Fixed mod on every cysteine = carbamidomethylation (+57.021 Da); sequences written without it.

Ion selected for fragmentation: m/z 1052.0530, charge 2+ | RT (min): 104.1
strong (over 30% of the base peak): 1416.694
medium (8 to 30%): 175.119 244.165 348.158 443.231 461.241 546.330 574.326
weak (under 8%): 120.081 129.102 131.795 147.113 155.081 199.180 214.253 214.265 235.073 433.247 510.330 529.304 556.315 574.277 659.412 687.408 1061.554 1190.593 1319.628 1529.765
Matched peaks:
y1	175.119
y10	1061.554
y11	1190.593
y12	1319.628
y13	1416.694
y14	1529.765
b4	461.241
b5	574.326
b6	687.408
b4-H2O	443.231
b5-CH4SO	510.330
b5-H2O	556.315
a2	199.180
a4	433.247
a5	546.330
a6	659.412
internal SM[+15.9949]	235.073
internal ISM[+15.9949]	348.158
Call: LISM[+15.9949]LIPEEGSQILTASER
Match confidence: very likely
Modified residues: oxidation on M4; Precursor error: -0.7 ppm; Matched intensity: 84%; Backbone bonds with an ion: 7 of 18

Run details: Protein digestion was performed with trypsin. Tandem mass spectra were obtained on Q Exactive HF.